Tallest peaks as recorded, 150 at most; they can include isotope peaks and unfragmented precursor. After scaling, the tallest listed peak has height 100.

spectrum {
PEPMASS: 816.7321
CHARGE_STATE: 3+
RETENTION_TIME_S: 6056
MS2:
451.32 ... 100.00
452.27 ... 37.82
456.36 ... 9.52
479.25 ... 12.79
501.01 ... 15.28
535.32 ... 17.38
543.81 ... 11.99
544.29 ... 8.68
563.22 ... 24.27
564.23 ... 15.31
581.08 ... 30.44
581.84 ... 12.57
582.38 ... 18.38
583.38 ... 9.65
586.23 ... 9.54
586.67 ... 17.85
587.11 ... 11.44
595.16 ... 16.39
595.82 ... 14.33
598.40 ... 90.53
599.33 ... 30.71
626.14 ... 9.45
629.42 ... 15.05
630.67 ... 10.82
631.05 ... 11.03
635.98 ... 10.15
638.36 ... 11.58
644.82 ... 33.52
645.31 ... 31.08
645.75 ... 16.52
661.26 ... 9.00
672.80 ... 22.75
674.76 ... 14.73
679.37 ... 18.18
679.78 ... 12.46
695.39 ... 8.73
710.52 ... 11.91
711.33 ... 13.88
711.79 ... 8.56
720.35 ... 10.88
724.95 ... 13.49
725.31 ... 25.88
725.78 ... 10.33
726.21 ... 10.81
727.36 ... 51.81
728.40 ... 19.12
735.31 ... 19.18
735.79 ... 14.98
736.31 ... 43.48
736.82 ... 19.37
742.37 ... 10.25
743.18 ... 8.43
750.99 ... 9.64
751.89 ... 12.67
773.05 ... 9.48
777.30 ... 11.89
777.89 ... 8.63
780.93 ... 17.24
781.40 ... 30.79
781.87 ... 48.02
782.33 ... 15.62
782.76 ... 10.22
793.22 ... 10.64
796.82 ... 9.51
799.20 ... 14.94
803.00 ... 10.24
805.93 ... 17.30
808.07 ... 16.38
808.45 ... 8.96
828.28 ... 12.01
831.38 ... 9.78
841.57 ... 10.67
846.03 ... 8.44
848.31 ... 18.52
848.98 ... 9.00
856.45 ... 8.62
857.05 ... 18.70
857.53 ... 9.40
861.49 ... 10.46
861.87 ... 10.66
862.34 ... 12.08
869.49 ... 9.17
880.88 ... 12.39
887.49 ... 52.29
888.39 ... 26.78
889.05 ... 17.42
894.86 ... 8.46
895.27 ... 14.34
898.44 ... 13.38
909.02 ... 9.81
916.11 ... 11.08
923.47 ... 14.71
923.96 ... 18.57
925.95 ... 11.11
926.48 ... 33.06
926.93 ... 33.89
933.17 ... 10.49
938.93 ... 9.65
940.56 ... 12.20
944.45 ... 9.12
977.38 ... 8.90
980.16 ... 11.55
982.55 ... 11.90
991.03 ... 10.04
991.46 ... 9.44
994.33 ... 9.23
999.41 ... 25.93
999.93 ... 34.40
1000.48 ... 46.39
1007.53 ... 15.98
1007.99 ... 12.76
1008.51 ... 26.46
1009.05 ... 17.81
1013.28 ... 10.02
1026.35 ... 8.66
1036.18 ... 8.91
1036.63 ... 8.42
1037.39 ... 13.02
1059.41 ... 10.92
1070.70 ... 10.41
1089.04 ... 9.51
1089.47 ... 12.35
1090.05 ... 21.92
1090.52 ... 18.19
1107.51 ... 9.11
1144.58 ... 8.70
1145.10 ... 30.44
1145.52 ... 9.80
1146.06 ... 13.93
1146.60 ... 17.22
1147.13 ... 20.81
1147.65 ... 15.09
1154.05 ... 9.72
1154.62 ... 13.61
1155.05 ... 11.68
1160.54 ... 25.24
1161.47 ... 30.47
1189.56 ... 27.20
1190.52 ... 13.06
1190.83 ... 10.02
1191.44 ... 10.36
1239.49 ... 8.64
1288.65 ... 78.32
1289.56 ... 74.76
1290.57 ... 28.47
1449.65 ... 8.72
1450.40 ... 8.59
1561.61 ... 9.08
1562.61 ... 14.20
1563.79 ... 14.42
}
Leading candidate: [TMTpro]-FFDC[Carbamidomethyl]DSLVC[Carbamidomethyl]LC[Carbamidomethyl]EFK[TMTpro]
Match confidence: 99%
Also possible: none in contention
Modifications: a TMTpro tag on the N-terminus, carbamidomethylation on C4, carbamidomethylation on C9, carbamidomethylation on C11 and a TMTpro tag on K14; Molecular formula: C97[13C]14H168N20[15N]4O31S3; Calculated monoisotopic mass: 2447.1821 Da; Bond coverage: 7 of 13; Taxon: Homo sapiens; Order not shown by the fragments: F1-L7
Assigned peaks: 451.32 [y1], 581.08 [y6^2+], 598.40 [y2], 644.82 [b8^2+], 724.95 [b9^2+], 727.36 [y3], 728.40 [y3 iso1], 781.87 [b10^2+], 861.49 [b11^2+], 869.49 [y4-H2O], 887.49 [y4], 888.39 [y4 iso1], 982.55 [y5-H2O], 999.93 [b13^2+], 1000.48 [y5], 1160.54 [y6], 1189.56 [b7], 1190.52 [b7 iso1], 1288.65 [b8], 1289.56 [b8 iso1]

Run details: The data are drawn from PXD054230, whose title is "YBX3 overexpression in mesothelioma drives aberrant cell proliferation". Material from Homo sapiens was analysed. Peptides were produced with trypsin as the protease. MS2 spectra: CID, acquired on Orbitrap Fusion Lumos. Fragment m/z values are accurate only to about 0.5.